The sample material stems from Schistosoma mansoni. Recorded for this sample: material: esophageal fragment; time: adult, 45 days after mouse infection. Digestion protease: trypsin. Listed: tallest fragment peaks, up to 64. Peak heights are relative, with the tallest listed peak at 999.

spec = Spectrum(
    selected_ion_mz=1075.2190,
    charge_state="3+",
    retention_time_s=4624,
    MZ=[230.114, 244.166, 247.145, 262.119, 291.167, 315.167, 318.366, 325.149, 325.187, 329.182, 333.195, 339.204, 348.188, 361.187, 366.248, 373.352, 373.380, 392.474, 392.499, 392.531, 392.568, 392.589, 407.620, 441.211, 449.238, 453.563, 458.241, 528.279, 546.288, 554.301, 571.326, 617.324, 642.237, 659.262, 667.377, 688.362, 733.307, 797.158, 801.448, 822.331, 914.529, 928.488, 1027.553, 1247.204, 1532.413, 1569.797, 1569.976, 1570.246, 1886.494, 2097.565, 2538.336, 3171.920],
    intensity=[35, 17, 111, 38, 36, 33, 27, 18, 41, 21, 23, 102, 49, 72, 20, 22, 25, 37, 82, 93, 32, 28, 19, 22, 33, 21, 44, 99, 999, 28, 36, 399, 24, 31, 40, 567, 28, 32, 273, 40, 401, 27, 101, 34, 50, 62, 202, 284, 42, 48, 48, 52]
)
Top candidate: VFNPIQTQVFNSLYNSDENVLIAAPTGSGK
Probability: 90%
Competing matches: n/a
Modifications: none
Error: +4.8 ppm
Explained intensity: 72%
Backbone bonds with an ion: 14 of 29
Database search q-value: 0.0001
Protein: U5 small nuclear ribonucleoprotein 200 kDa helicase (A0A3Q0KK47)
Species: Schistosoma mansoni
Measured neutral mass: 3222.635 Da
Residues whose order the peaks leave open: V1-F2, Q6-Q8, F10-V20, S28-K30
Labelled peaks: 546.288 = y6, 688.362 = y8, 914.529 = y10, 617.324 = y7, 801.448 = y9, 247.145 = b2, 339.204 = int(PIQ), 1027.553 = b9, 528.279 = y6-H2O, 361.187 = b3, 348.188 = y4, 458.241 = b4, 325.187 = int(NPI), 667.377 = int(PIQTQV), 262.119 = int(FN), 571.326 = b5, 291.167 = y3, 230.114 = int(QT), 449.238 = y5, 315.167 = int(NSL), 554.301 = b5-NH3, 928.488 = b8, 333.195 = a3, 441.211 = b4-NH3, 329.182 = int(TQV)